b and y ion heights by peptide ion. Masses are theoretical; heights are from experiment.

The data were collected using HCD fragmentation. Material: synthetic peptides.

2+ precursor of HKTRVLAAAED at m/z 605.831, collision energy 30
(134.0448;0.05) y1
(263.0874;0.12) y2
(266.1612;0.17) b2
(334.1245;0.07) y3
(368.2348;0.07) b6^2+
(403.7534;0.13) b7^2+
(405.1616;0.03) y4
(439.2720;0.45) b8^2+
(474.7905;0.72) b9^2+
(523.3099;0.03) b4
(537.3011;0.05) y10^2+
(539.3118;1.00) b10^2+
(622.3784;0.03) b5
(735.4624;0.13) b6
(806.4995;0.08) b7
(877.5366;0.18) b8
(945.5000;0.42) y9
(948.5737;0.28) b9
(1073.5950;0.17) y10

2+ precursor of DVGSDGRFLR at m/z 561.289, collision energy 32
(175.1190;0.17) y1
(215.1026;0.10) b2
(272.1241;0.02) b3
(288.2030;0.02) y2
(324.7007;0.52) y5^2+
(382.2141;0.02) y6^2+
(435.2714;0.04) y3
(454.2408;0.08) y8^2+
(503.7751;1.00) y9^2+
(648.3940;0.02) y5
(687.3057;0.02) b7
(834.3741;0.02) b8
(907.4744;0.02) y8
(947.4581;0.09) b9

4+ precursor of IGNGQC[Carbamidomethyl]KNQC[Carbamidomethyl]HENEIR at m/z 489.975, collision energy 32
(171.1128;0.07) b2
(175.1190;0.09) y1
(288.2030;0.25) y2
(399.1987;0.06) y6^2+
(417.2456;0.02) y3
(479.2140;0.04) y7^2+
(496.5541;0.03) y11^3+
(531.2885;0.11) y4
(539.2403;0.02) y12^3+
(543.2433;0.03) y8^2+
(558.2475;0.27) y13^3+
(596.2618;0.21) y14^3+
(600.2647;0.20) y9^2+
(615.2689;1.00) y15^3+
(660.3311;0.17) y5
(664.3122;0.10) y10^2+
(744.3275;0.27) y11^2+
(797.3900;0.12) y6
(808.3568;0.03) y12^2+
(836.8676;0.12) y13^2+
(957.4207;0.04) y7
(1085.4792;0.01) y8
(1199.5222;0.02) y9

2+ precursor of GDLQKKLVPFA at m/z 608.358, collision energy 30
(173.0557;0.03) b2
(237.1234;0.18) y2
(286.1397;0.11) b3
(334.1761;1.00) y3
(392.2398;0.02) b7^2+
(414.1983;0.08) b4
(433.2445;0.05) y4
(441.7740;0.06) b8^2+
(465.7922;0.02) y8^2+
(490.3004;0.06) b9^2+
(522.3342;0.12) y9^2+
(542.2933;0.03) b5
(563.8346;0.09) b10^2+
(579.8477;0.01) y10^2+
(670.3882;0.06) b6
(674.4236;0.03) y6
(783.4723;0.14) b7
(802.5186;0.07) y7
(882.5407;0.51) b8
(930.5771;0.02) y8

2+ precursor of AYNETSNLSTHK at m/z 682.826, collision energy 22
(147.1128;0.07) y1
(235.1077;0.21) b2
(284.1717;0.07) y2
(349.1506;0.20) b3
(385.2194;0.07) y3
(472.2514;0.24) y4
(478.1932;0.17) b4
(565.7755;1.00) y10^2+
(579.2409;0.09) b5
(585.3355;0.07) y5
(647.3071;0.25) y11^2+
(666.2729;0.02) b6
(699.3784;0.14) y6
(786.4105;0.34) y7
(887.4581;0.53) y8
(893.4000;0.07) b8
(980.4319;0.03) b9
(1016.5007;0.26) y9
(1130.5437;0.31) y10
(1218.5386;0.07) b11

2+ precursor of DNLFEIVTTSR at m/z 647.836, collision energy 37
(175.1190;0.09) y1
(230.0771;1.00) b2
(262.1510;0.04) y2
(343.1612;0.19) b3
(363.1987;0.06) y3
(464.2463;0.19) y4
(490.2296;0.01) b4
(563.3148;0.30) y5
(619.2722;0.01) b5
(676.3988;0.34) y6
(805.4414;0.45) y7
(952.5098;0.40) y8
(1065.5939;0.06) y9

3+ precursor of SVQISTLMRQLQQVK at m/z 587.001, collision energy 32
(147.1128;0.32) y1
(187.1077;0.36) b2
(246.1812;0.13) y2
(315.1663;0.25) b3
(374.2398;0.05) y3
(428.2504;0.02) b4
(502.2984;0.06) y4
(515.7949;0.11) y8^2+
(572.3370;0.14) y9^2+
(622.8608;0.16) y10^2+
(666.3768;0.82) y11^2+
(693.3821;0.02) b12^2+
(722.9189;0.71) y12^2+
(786.9481;1.00) y13^2+
(806.9456;0.03) b14^2+
(1030.5826;0.03) y8
(1331.7463;0.05) y11

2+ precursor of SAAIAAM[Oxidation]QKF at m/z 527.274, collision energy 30
(159.0764;0.64) b2
(166.0863;0.05) y1
(230.1135;0.99) b3
(294.1812;0.08) y2
(320.6598;0.01) y5^2+
(343.1976;0.15) b4
(356.1783;0.02) y6^2+
(412.7204;0.10) y7^2+
(414.2347;0.06) b5
(422.2398;0.07) y3
(448.2390;0.02) y8^2+
(485.2718;0.01) b6
(569.2752;0.12) y4
(632.3073;0.02) b7
(640.3123;0.38) y5
(711.3494;1.00) y6
(824.4335;0.28) y7
(895.4706;0.25) y8

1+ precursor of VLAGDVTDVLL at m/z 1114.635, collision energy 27
(213.1598;0.08) b2
(245.1860;0.02) y2
(284.1969;0.03) b3
(341.2183;0.02) b4
(456.2453;0.32) b5
(555.3137;0.32) b6
(560.3290;0.02) y5
(656.3614;0.12) b7
(771.3883;1.00) b8
(870.4567;0.61) b9
(902.4829;0.02) y9
(983.5408;0.18) b10

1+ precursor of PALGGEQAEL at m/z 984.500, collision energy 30
(169.0972;0.56) b2
(282.1812;0.38) b3
(339.2027;0.27) b4
(396.2242;0.20) b5
(460.2402;0.09) y4
(525.2667;1.00) b6
(653.3253;0.73) b7
(703.3257;0.08) y7
(724.3624;0.77) b8
(816.4098;0.20) y8
(853.4050;0.73) b9